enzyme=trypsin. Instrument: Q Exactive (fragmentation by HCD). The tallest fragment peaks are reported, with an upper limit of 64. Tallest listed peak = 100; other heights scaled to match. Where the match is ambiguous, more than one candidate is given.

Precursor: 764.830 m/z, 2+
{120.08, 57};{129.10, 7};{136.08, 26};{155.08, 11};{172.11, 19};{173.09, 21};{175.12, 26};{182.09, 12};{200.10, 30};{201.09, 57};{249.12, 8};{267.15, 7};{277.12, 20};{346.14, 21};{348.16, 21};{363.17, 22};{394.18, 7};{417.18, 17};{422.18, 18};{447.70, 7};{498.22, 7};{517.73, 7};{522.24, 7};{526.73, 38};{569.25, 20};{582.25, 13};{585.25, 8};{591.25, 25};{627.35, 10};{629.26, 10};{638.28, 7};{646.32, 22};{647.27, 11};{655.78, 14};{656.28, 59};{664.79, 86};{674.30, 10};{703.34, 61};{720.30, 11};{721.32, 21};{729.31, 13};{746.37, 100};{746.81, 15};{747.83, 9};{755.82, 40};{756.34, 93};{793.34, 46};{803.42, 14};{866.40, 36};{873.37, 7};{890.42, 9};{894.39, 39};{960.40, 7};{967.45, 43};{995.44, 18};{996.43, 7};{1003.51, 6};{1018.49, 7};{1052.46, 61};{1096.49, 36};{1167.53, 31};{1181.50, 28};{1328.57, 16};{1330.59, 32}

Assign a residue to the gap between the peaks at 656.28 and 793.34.
With a residue mass of 137.06, histidine (H) matches the gap of 137.06.

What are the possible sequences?
AEFEGTTHSFSC[+57.0215]R
Estimated confidence: 99%

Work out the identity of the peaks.
120.08 immonium F
173.09 a2+
175.12 y1+
201.09 b2+
249.12 EF-CO internal
277.12 EF internal
348.16 b3+
422.18 y3+
447.70 y7++
498.22 y8++
517.73 y9-H2O++
526.73 y9++
569.25 y4+
582.25 y10-H2O++
591.25 y10++
638.28 y5-H2O+
655.78 y11-H2O++
656.28 y5+
664.79 y11++
720.30 y12-H2O++
729.31 y12++
755.82 parent-H2O++
793.34 y6+
873.37 b8+
894.39 y7+
960.40 b9+
995.44 y8+
1052.46 y9+
1181.50 y10+
1328.57 y11+
Another precursor seems to contribute: QAYAETYGPTTGDR (2+), giving b2+ 200.10, b3+ 363.17, y6+ 646.32, y7+ 703.34, y8+ 866.40, y9+ 967.45, y10+ 1096.49, y11+ 1167.53, y12+ 1330.59